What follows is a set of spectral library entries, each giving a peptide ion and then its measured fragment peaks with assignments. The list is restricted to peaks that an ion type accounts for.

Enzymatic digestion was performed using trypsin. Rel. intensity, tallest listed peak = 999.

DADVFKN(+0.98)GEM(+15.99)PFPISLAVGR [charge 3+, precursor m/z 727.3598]
120.083;52 "imm(F)"
159.077;81 "a2"
175.119;23 "y1"
232.141;13 "y2"
302.098;168 "b3"
373.172;34 "a4"
401.172;64 "b4"
449.131;31 "int N(+0.98)GEM(+15.99)"
515.331;26 "y5"
548.234;24 "b5"
602.363;147 "y6"
715.450;54 "y7"
791.358;25 "b7"
812.499;999 "y8"
848.382;13 "b8"
977.420;109 "b9"
1056.621;151 "y10"
1060.456;47 "b10-CH4SO"
1106.452;22 "b10-H2O"
1124.455;169 "b10"
1368.571;11 "b12"
1632.848;13 "y15"
1715.917;21 "y16-CH4SO"
Confidence: firm, 98%